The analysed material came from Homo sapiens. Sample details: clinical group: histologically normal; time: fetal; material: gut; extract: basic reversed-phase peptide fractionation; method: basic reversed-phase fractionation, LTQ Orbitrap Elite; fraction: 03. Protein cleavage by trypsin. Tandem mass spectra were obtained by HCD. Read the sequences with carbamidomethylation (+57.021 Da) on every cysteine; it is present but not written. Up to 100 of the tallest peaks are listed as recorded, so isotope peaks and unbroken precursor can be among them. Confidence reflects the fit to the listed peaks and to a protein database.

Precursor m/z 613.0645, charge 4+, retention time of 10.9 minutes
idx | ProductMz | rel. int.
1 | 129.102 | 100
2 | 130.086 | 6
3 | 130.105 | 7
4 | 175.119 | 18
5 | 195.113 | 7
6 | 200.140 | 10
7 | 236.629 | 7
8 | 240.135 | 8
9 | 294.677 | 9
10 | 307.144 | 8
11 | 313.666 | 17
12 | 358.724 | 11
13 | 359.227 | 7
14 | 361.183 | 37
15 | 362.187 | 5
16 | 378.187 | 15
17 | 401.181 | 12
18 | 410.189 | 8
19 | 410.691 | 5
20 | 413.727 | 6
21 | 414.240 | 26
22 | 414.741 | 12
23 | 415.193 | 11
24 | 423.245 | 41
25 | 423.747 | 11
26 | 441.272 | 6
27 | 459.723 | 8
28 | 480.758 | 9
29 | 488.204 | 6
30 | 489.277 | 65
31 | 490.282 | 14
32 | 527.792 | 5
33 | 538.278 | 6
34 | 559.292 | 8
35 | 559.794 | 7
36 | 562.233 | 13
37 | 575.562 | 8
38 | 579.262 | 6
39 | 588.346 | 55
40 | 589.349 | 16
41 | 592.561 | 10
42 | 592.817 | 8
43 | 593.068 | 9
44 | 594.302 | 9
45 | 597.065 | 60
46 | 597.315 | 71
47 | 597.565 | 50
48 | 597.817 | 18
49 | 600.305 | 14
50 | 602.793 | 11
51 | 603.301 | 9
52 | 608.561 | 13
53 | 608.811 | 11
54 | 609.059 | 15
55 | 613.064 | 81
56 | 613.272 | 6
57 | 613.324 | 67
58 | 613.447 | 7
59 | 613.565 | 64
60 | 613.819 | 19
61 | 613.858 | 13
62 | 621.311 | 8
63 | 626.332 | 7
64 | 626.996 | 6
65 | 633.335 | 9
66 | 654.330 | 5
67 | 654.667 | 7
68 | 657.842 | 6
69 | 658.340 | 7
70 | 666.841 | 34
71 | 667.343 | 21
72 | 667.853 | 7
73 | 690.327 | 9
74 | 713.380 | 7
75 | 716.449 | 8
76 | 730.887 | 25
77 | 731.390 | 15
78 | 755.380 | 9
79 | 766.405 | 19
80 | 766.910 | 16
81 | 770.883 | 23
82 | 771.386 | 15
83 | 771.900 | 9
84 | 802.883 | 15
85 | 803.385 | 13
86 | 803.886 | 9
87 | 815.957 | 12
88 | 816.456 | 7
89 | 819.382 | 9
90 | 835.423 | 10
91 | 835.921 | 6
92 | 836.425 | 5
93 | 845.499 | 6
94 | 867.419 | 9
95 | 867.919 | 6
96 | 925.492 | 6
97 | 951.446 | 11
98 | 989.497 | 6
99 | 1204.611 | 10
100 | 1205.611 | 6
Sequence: REEM[+15.9949]KEVAKKEDDEKVKGER [99%]
Mods: oxidation on M4 | Intensity explained: 64% | Protein's organism: Homo sapiens | Precursor neutral mass: 2448.229 Da | Residues the ladder does not order: R1-E3, G18-E19
Identified fragments:
y1 175.119
int. AK 200.140
y4-17^2+ 236.629
y5^2+ 294.677
y6^2+ 358.724
y6^2+ 13C 359.227
y3 361.183
y3 13C 362.187
b6-18^2+ 401.181
b6^2+ 410.189
b6^2+ 13C 410.691
y7-18^2+ 414.240
y7-18^2+ 13C 414.741
b3 415.193
y7^2+ 423.245
y7^2+ 13C 423.747
b7^2+ 459.723
y8^2+ 480.758
int. KEDD 488.204
y4 489.277
y4 13C 490.282
y9^2+ 538.278
b9^2+ 559.292
b9^2+ 13C 559.794
b4 562.233
y5 588.346
y5 13C 589.349
precursor-64^4+ 597.065
precursor-64^4+ 13C 597.315
precursor-64^4+ 13C2 597.565
precursor-64^4+ 13C3 597.817
y10^2+ 602.793
precursor-18^4+ 608.561
precursor-17^4+ 608.811
precursor-17^4+ 13C 609.059
precursor^4+ 613.064
b15^3+ 621.311
b5-64 626.332
b16^3+ 654.330
b16^3+ 13C 654.667
y11-18^2+ 657.842
y11-17^2+ 658.340
y11^2+ 666.841
y11^2+ 13C 667.343
b5 690.327
y6 716.449
y12^2+ 730.887
y12^2+ 13C 731.390
y13^2+ 766.405
y13^2+ 13C 766.910
b13^2+ 802.883
b13^2+ 13C 803.385
b13^2+ 13C2 803.886
y14^2+ 815.957
y14^2+ 13C 816.456
b6 819.382
y7 845.499
b14^2+ 867.419
b14^2+ 13C 867.919